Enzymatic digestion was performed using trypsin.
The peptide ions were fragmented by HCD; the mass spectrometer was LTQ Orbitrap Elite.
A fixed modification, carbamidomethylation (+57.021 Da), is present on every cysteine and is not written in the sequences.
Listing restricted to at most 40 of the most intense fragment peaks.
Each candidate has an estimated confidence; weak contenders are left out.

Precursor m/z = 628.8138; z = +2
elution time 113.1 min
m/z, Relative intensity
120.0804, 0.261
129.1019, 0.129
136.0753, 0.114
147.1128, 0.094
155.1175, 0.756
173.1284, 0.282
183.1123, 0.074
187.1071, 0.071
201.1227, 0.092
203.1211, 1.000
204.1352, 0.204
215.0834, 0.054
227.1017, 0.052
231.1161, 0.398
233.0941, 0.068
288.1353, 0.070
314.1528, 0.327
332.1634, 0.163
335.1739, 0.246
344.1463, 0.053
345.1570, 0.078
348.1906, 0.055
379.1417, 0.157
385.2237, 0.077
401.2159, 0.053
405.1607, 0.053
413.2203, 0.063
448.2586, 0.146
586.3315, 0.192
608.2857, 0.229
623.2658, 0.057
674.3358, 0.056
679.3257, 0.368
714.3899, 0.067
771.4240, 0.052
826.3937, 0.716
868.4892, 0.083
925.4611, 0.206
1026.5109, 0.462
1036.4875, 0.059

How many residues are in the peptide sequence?
Residues: 11.

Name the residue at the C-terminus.
Residue: lysine (K).

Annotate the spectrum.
{"120.0804": "immonium F", "129.1019": "y1-H2O", "147.1128": "y1", "173.1284": "int(TV-CO)", "183.1123": "int(TV-H2O)", "187.1071": "y2-NH3", "201.1227": "int(TV)", "203.1211": "a2", "204.1352": "y2", "215.0834": "int(MT-H2O)", "231.1161": "b2", "233.0941": "int(MT)", "314.1528": "b3-H2O", "332.1634": "b3", "335.1739": "y3", "345.1570": "int(ACL)", "348.1906": "int(TVF)", "379.1417": "int(FAC)", "405.1607": "int(CLM)", "413.2203": "b4-H2O", "448.2586": "y4", "608.2857": "y5", "679.3257": "y6", "826.3937": "y7", "925.4611": "y8", "1026.5109": "y9"}

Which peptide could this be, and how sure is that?
VMTVFACLMGK
Chance of being right: 99%

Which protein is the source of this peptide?
Plastin-1 (PLS1, Q14651), residues 613 to 623 (shared; other genes: 1).